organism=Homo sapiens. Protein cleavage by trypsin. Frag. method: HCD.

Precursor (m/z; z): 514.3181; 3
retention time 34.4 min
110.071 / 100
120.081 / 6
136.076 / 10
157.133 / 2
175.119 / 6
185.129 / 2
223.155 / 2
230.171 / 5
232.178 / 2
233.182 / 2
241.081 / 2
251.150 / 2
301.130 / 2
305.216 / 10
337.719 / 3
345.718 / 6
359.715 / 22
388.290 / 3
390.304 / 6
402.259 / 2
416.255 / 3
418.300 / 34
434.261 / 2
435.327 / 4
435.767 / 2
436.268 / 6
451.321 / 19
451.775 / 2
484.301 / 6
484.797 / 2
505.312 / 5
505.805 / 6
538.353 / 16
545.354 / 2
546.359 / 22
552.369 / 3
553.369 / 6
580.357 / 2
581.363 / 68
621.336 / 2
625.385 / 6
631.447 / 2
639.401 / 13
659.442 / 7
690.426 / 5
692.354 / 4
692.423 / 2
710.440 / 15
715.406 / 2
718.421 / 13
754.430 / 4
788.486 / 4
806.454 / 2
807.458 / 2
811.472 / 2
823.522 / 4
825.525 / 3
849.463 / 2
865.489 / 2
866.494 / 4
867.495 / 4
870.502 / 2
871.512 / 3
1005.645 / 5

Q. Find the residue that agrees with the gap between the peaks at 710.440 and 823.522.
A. It works out to 113.082, which fits leucine or isoleucine (L/I) (residue mass 113.084).

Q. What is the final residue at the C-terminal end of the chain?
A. K (lysine).

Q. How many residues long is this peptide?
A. 8 residues long.

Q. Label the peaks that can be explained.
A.
451.321 → y1
538.353 → y2
639.401 → y3
710.440 → y4
823.522 → y5
418.300 → b1
581.363 → b2
718.421 → b3
359.715 → b3 2+
416.255 → b4 2+
451.775 → b5 2+
692.423 → y4-H2O
390.304 → a1
553.369 → a2
690.426 → a3
157.133 → LA-CO internal
185.129 → LA internal
223.155 → HL-CO internal
251.150 → HL internal
301.130 → YH internal
110.071 → imm. H
136.076 → imm. Y
305.216 → intact tag

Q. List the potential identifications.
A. (tmtpro)-IYHLATSK(tmtpro), probability 99%

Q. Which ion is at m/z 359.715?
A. At m/z 359.715: b3 2+, corresponding to the first 3 residues (IYH), charge 2+.